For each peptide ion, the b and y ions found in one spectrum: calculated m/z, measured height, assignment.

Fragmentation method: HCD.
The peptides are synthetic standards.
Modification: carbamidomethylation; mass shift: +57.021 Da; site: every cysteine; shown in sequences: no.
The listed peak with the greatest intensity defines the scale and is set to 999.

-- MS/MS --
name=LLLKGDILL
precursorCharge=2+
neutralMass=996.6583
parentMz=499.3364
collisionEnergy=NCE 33
132.10/539 y1
227.18/200 b2
245.19/140 y2
340.26/40 b3
640.40/559 b6
658.41/50 y6
753.49/999 b7
771.50/190 y7
866.57/190 b8
884.58/30 y8

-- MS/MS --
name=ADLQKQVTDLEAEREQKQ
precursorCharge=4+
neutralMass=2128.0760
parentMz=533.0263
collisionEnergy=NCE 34
138.09/10 y2(2+)
147.08/999 y1
187.07/609 b2
275.17/340 y2
300.16/180 b3
342.69/110 b6(2+)
344.69/40 y5(2+)
377.53/10 y9(3+)
392.22/20 b7(2+)
403.23/80 y3
428.21/150 b4
442.75/60 b8(2+)
444.73/270 y7(2+)
509.25/320 y8(2+)
532.27/30 y4
556.31/130 b5
565.79/420 y9(2+)
567.96/100 y14(3+)
610.65/20 y15(3+)
623.31/360 y10(2+)
648.34/70 y16(3+)
673.83/430 y11(2+)
684.37/420 b6
686.69/70 y17(3+)
688.37/100 y5
723.37/130 y12(2+)
783.44/80 b7
787.39/110 y13(2+)
799.41/10 b14(2+)
817.42/110 y6
851.44/120 y14(2+)
888.45/270 y7
915.47/10 y15(2+)
999.51/50 b9
1017.50/180 y8
1130.58/60 y9
1245.61/40 y10
1346.65/50 y11
1445.72/20 y12

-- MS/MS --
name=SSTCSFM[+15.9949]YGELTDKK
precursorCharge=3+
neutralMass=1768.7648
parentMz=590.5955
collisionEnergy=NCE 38
147.11/379 y1
175.07/452 b2
275.21/999 y2
302.69/32 y5(2+)
390.23/284 y3
395.72/32 y7(2+)
477.25/32 y8(2+)
491.28/536 y4
550.77/116 y9(2+)
604.37/526 y5
624.30/53 y10(2+)
667.82/95 y11(2+)
670.25/32 b6
733.41/210 y6
747.83/63 y12(2+)
790.43/852 y7
798.36/32 y13(2+)
953.49/662 y8
1100.53/168 y9
1247.60/63 y10
1334.63/74 y11

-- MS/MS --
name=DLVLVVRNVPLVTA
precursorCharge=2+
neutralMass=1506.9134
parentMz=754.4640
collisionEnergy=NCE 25
191.10/370 y2
229.12/120 b2
290.17/90 y3
328.19/190 b3
441.27/110 b4
455.28/40 b8(2+)
500.31/529 y5
504.81/230 b9(2+)
540.34/100 b5
553.34/240 b10(2+)
609.88/180 b11(2+)
639.41/20 b6
659.42/120 b12(2+)
709.94/140 b13(2+)
795.51/40 b7
869.52/40 y8
909.55/60 b8
968.59/90 y9
1008.62/999 b9
1067.66/70 y10
1180.74/70 y11
1218.76/350 b11
1317.83/300 b12

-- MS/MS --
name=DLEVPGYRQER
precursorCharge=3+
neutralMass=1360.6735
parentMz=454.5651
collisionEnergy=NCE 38
175.12/320 y1
229.12/240 b2
304.16/20 y2
358.16/40 b3
376.20/30 y5(2+)
404.71/70 y6(2+)
432.22/170 y3
453.23/999 y7(2+)
502.77/440 y8(2+)
567.29/440 y9(2+)
774.37/30 b7
808.41/30 y6
905.46/90 y7

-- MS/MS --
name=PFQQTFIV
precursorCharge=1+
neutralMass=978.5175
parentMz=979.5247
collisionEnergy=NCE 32
231.17/40 y2
245.13/380 b2
373.19/999 b3
501.25/539 b4
602.29/250 b5
749.36/260 b6
862.45/80 b7

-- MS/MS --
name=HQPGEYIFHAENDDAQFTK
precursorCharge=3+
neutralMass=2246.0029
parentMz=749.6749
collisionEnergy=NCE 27
147.11/30 y1
248.16/50 y2
266.12/400 b2
395.23/40 y3
555.26/60 b9(2+)
590.78/30 b10(2+)
594.32/30 y5
638.28/60 y11(2+)
655.30/20 b11(2+)
709.35/30 y6
711.82/40 y12(2+)
712.30/40 b6
768.36/10 y13(2+)
825.39/30 b7
827.35/50 b14(2+)
849.89/50 y14(2+)
862.87/30 b15(2+)
926.90/40 b16(2+)
938.42/30 y8
942.92/30 y16(2+)
972.46/40 b8
991.45/999 y17(2+)
1067.46/50 y9
1138.50/90 y10
1275.56/60 y11
1423.64/20 b12